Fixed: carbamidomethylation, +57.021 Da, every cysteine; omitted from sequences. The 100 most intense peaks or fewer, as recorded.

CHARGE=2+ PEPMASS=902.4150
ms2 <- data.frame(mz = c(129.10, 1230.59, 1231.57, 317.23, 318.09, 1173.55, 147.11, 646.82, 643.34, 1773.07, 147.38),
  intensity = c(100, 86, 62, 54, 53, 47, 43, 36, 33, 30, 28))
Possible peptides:
1. GASDDKGPTTACYYGLK (confidence 0.90)
PTMs: only the fixed ones
Molecular formula: C77H118N20O28S
Mass error: +0.5 ppm
Explained intensity: 63%
Bonds covered: 4 of 16
From protein: Dipeptidase PepV (pepV, A0A0H2ZMN4)
Species: Streptococcus pneumoniae
Precursor neutral mass: 1802.815 Da
Residues whose order the peaks leave open: G1-K6, P8-C12, Y13-L16
Labelled peaks:
y1-18	129.10
y11	1230.59
internal SDD	318.09
y10	1173.55
y1	147.11
y5	643.34

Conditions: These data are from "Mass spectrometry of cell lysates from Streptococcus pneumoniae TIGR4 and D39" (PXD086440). Species listed for the study: Streptococcus pneumoniae TIGR4 and Streptococcus pneumoniae D39. Sample details: strain: D39; genotype: wild type; material: cell lysate; extract: size-exclusion fractions 4-5, >10 kDa, SDS-PAGE band. The digestion used trypsin. For these measurements the instrument was Q Exactive HF.